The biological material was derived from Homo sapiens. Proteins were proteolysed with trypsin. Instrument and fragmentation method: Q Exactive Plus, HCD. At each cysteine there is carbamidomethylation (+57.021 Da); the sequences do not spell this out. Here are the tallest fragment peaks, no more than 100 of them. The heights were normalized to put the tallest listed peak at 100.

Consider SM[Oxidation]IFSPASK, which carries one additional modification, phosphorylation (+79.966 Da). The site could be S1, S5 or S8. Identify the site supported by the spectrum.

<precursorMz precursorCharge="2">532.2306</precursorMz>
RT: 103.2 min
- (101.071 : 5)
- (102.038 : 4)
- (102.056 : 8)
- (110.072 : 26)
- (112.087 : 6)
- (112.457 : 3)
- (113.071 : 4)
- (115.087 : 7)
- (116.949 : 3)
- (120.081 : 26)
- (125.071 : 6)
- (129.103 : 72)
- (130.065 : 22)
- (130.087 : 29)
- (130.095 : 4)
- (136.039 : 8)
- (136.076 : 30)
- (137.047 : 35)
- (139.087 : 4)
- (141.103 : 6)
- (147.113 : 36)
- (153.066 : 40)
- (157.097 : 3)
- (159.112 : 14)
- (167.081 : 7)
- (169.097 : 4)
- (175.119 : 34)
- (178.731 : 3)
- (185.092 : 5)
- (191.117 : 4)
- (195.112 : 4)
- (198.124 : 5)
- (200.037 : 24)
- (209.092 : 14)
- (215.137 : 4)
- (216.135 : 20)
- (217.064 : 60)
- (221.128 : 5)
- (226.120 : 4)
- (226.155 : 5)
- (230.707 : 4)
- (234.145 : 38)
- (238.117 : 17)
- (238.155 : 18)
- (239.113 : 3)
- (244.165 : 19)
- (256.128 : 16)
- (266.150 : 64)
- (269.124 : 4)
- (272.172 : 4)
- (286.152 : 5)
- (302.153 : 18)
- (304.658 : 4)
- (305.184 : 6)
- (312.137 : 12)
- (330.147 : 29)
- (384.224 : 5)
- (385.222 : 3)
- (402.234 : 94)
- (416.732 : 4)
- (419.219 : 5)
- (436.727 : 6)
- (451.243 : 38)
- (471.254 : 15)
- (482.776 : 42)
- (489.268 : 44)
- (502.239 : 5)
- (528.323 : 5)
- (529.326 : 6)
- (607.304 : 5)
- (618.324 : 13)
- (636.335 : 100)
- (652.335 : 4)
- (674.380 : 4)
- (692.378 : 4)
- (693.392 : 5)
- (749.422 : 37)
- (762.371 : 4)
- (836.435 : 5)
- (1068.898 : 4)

The assignment to S1 agrees with y5 at 489.268, y6 at 636.335 and y7 at 749.422, while the assignment to S5 does not. The signal assigned to y4 at 402.234, y5 at 489.268 and y6 at 636.335 is compatible with S1 and not with S8. S1 is the modified position, so the peptide reads S[Phospho]M[Oxidation]IFSPASK.

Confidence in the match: near certain
Marked peaks:
120.081: Imm-F
129.103: y1-H2O
130.087: y1-NH3
141.103: PA-CO internal
147.113: y1
157.097: SP-CO internal
167.081: SP-H2O internal
169.097: PA internal
185.092: SP internal
216.135: y2-H2O
217.064: b2-H3PO4
234.145: y2
238.117: SPA-H2O internal
256.128: SPA internal
305.184: y3
330.147: b3-H3PO4
384.224: y4-H2O
402.234: y4
471.254: y5-H2O
489.268: y5
618.324: y6-H2O
636.335: y6
749.422: y7